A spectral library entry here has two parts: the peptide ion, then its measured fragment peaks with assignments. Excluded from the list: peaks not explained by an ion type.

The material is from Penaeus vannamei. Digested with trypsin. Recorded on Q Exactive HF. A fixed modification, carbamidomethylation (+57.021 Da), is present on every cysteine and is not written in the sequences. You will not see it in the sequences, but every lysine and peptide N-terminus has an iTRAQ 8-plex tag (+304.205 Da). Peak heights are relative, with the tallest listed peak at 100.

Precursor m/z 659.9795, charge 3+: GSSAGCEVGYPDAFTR
    peak_mz = 102.055 | RelativeIntensity = 29 | ann = imm(E)
    peak_mz = 133.043 | RelativeIntensity = 21 | ann = imm(C(cam))
    peak_mz = 136.076 | RelativeIntensity = 94 | ann = imm(Y)
    peak_mz = 175.119 | RelativeIntensity = 27 | ann = y1
    peak_mz = 213.086 | RelativeIntensity = 11 | ann = internal PD
    peak_mz = 284.123 | RelativeIntensity = 12 | ann = internal PDA
    peak_mz = 290.079 | RelativeIntensity = 13 | ann = internal CE
    peak_mz = 353.679 | RelativeIntensity = 29 | ann = y6++
    peak_mz = 362.228 | RelativeIntensity = 17 | ann = b1
    peak_mz = 449.260 | RelativeIntensity = 14 | ann = b2
    peak_mz = 494.272 | RelativeIntensity = 81 | ann = y4
    peak_mz = 518.282 | RelativeIntensity = 15 | ann = b3-H2O
    peak_mz = 536.292 | RelativeIntensity = 23 | ann = b3
    peak_mz = 589.326 | RelativeIntensity = 19 | ann = b4-H2O
    peak_mz = 607.329 | RelativeIntensity = 31 | ann = b4
    peak_mz = 609.297 | RelativeIntensity = 20 | ann = y5
    peak_mz = 664.350 | RelativeIntensity = 49 | ann = b5
    peak_mz = 706.351 | RelativeIntensity = 100 | ann = y6
    peak_mz = 796.386 | RelativeIntensity = 9 | ann = a6
    peak_mz = 824.380 | RelativeIntensity = 28 | ann = b6
    peak_mz = 869.411 | RelativeIntensity = 18 | ann = y7
    peak_mz = 925.428 | RelativeIntensity = 14 | ann = a7
    peak_mz = 926.436 | RelativeIntensity = 94 | ann = y8
    peak_mz = 953.424 | RelativeIntensity = 65 | ann = b7
    peak_mz = 1025.505 | RelativeIntensity = 20 | ann = y9
    peak_mz = 1109.513 | RelativeIntensity = 23 | ann = b9
Assignment confidence: near certain

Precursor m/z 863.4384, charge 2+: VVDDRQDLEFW
    peak_mz = 159.091 | RelativeIntensity = 89 | ann = imm(W)
    peak_mz = 205.096 | RelativeIntensity = 30 | ann = y1
    peak_mz = 352.165 | RelativeIntensity = 24 | ann = y2
    peak_mz = 404.274 | RelativeIntensity = 100 | ann = b1
    peak_mz = 566.796 | RelativeIntensity = 55 | ann = b7++
    peak_mz = 618.370 | RelativeIntensity = 37 | ann = b3
    peak_mz = 661.806 | RelativeIntensity = 33 | ann = y10++
    peak_mz = 687.858 | RelativeIntensity = 59 | ann = b9++
    peak_mz = 761.392 | RelativeIntensity = 24 | ann = b10++
    peak_mz = 993.475 | RelativeIntensity = 24 | ann = y7
    peak_mz = 1108.505 | RelativeIntensity = 36 | ann = y8
    peak_mz = 1322.601 | RelativeIntensity = 39 | ann = y10
Assignment confidence: near certain

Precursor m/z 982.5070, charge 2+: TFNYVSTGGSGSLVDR
    peak_mz = 158.091 | RelativeIntensity = 10 | ann = y1-NH3
    peak_mz = 175.119 | RelativeIntensity = 100 | ann = y1
    peak_mz = 406.258 | RelativeIntensity = 18 | ann = b1
    peak_mz = 553.321 | RelativeIntensity = 11 | ann = b2
    peak_mz = 667.365 | RelativeIntensity = 25 | ann = b3
    peak_mz = 802.438 | RelativeIntensity = 13 | ann = a4
    peak_mz = 830.427 | RelativeIntensity = 22 | ann = b4
    peak_mz = 847.422 | RelativeIntensity = 12 | ann = y9
    peak_mz = 929.489 | RelativeIntensity = 10 | ann = b5
    peak_mz = 973.995 | RelativeIntensity = 15 | ann = parent-NH3++
    peak_mz = 1035.503 | RelativeIntensity = 32 | ann = y11
    peak_mz = 1134.568 | RelativeIntensity = 13 | ann = y12
    peak_mz = 1297.630 | RelativeIntensity = 12 | ann = y13
    peak_mz = 1318.657 | RelativeIntensity = 11 | ann = b10
    peak_mz = 1411.677 | RelativeIntensity = 13 | ann = y14
    peak_mz = 1558.766 | RelativeIntensity = 16 | ann = y15
Assignment confidence: near certain

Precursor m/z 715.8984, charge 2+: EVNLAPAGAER
    peak_mz = 175.118 | RelativeIntensity = 92 | ann = y1
    peak_mz = 434.249 | RelativeIntensity = 100 | ann = b1
    peak_mz = 533.317 | RelativeIntensity = 30 | ann = b2
    peak_mz = 583.286 | RelativeIntensity = 33 | ann = y6-NH3
    peak_mz = 600.307 | RelativeIntensity = 53 | ann = y6
    peak_mz = 647.356 | RelativeIntensity = 39 | ann = b3
    peak_mz = 671.343 | RelativeIntensity = 37 | ann = y7
    peak_mz = 760.444 | RelativeIntensity = 25 | ann = b4
    peak_mz = 784.429 | RelativeIntensity = 24 | ann = y8
    peak_mz = 831.482 | RelativeIntensity = 31 | ann = b5
    peak_mz = 898.479 | RelativeIntensity = 46 | ann = y9
    peak_mz = 997.530 | RelativeIntensity = 65 | ann = y10
Assignment confidence: near certain